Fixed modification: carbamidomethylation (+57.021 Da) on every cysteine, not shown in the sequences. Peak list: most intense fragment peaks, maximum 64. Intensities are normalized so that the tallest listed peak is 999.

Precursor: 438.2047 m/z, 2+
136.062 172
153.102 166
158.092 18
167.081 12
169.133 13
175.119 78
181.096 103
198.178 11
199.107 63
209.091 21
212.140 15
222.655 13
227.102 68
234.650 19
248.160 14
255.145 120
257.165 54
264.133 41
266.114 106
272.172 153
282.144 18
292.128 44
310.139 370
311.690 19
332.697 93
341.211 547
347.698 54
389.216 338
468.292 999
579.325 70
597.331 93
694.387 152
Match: T[Phospho]PEPVPR (confidence 99%)
Modified residues: phosphorylation on T1 | Chemical formula: C35H59N10O14P | Precursor mass error: -0.2 ppm | Intensity explained: 67% | Bonds covered: 5 of 6 | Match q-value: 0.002 | From protein: Septin-9 (Septin9, Q80UG5) | Protein positions: 143-149
Assigned peaks: y(1)-NH3+ (158.092) | y(1)+ (175.119) | b(2)-H3PO4+ (181.096) | internal PE-CO (199.107) | internal PE-H2O (209.091) | internal PE (227.102) | y(4)++ (234.650) | y(2)-NH3+ (255.145) | y(2)+ (272.172) | b(3)-H3PO4+ (310.139) | y(6)++ (347.698) | parent-H3PO4++ (389.216) | y(4)+ (468.292) | y(5)-H2O+ (579.325) | y(5)+ (597.331) | y(6)+ (694.387)

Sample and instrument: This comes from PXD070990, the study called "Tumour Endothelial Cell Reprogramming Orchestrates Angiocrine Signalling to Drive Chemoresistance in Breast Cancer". The sample derives from Mus musculus. Conditions of this sample: strain: MMTV-PyMT tumour-derived cancer cells; material: cultured tumour epithelial cells; time: 2 days; extract: phosphopeptides (TiO2 enrichment). Digestion enzyme: trypsin. The instrument used was Q Exactive.